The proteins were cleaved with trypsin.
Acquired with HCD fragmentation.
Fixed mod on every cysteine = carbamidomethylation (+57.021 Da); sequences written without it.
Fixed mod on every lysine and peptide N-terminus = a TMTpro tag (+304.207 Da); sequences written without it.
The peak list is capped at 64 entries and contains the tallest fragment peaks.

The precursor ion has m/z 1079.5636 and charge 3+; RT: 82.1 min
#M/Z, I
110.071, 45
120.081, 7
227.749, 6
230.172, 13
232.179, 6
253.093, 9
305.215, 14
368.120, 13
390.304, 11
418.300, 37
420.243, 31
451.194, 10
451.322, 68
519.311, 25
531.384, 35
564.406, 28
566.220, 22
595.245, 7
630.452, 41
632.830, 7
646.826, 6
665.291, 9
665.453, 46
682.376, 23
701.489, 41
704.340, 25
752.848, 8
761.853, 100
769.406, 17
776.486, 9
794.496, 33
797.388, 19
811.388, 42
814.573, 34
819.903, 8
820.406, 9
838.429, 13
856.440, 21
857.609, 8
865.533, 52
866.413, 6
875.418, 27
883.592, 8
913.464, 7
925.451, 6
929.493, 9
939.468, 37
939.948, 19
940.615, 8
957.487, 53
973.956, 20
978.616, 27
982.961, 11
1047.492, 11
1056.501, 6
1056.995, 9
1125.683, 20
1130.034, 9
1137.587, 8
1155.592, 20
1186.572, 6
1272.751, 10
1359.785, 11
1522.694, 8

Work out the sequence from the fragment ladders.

The neutral mass of the precursor (m/z 1079.5636, 3+) is 3235.669 Da.

For the y series, read from the C-terminus and start from water plus a proton (19.018):
y1 451.322: +432.304 = K(+304.21)
y2 564.406: +113.084 = L/I
y3 665.453: +101.047 = T
y4 794.496: +129.043 = E
y5 865.533: +71.037 = A
y6 978.616: +113.083 = L/I
y7 1125.683: +147.067 = F
y8 1272.751: +147.068 = F
y9 1359.785: +87.034 = S
Beyond the last y ion, up to the whole peptide (MH+): 1876.89 = an unread stretch

b series, N-terminal residue first, counted from a proton (1.007):
b1 420.243: +419.236 = D with the terminal +304.21
b2 519.311: +99.068 = V
b3 682.376: +163.065 = Y
b4 769.406: +87.030 = S
b5 856.440: +87.034 = S
b6 957.487: +101.047 = T
b8 1155.592: +198.105 = possibly P + T (order not shown)
b(n) 1522.694: +367.102 = an unread stretch

From b 1522.694, y 1359.785 and the neutral mass: 355.20 = an unread stretch

Putting the steps together: DVYSST<198.105><367.102><355.20>SFFLAETLK. This is not a full sequence. Each L may be isoleucine.

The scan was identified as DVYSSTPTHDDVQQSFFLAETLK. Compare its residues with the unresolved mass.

198.105 = PT (calculated 198.100)
367.102 = HDD (calculated 367.113)
355.20 = VQQ (calculated 355.186)
Its calculated mass is 3235.653 Da, and the precursor gives 3235.669.

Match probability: 0.99
What each peak is: 110.071 -> imm(H) | 120.081 -> imm(F) | 253.093 -> internal HD | 305.215 -> tag ion | 368.120 -> internal HDD | 420.243 -> b1 | 451.194 -> internal PTHD | 451.322 -> y1 | 519.311 -> b2 | 564.406 -> y2 | 566.220 -> internal PTHDD | 646.826 -> b9 2+ | 665.291 -> internal PTHDDV | 665.453 -> y3 | 682.376 -> b3 | 704.340 -> b10 2+ | 752.848 -> b11-H2O 2+ | 761.853 -> b11 2+ | 769.406 -> b4 | 776.486 -> y4-H2O | 794.496 -> y4 | 811.388 -> b12 2+ | 838.429 -> b5-H2O | 856.440 -> b5 | 865.533 -> y5 | 866.413 -> b13-H2O 2+ | 875.418 -> b13 2+ | 929.493 -> a6 | 939.468 -> b6-H2O | 957.487 -> b6 | 973.956 -> b15-H2O 2+ | 978.616 -> y6 | 982.961 -> b15 2+ | 1047.492 -> b16-H2O 2+ | 1056.501 -> b16 2+ | 1056.995 -> b16 2+ isotope | 1125.683 -> y7 | 1130.034 -> b17 2+ | 1137.587 -> b8-H2O | 1155.592 -> b8 | 1186.572 -> b18 2+ | 1272.751 -> y8 | 1359.785 -> y9 | 1522.694 -> b11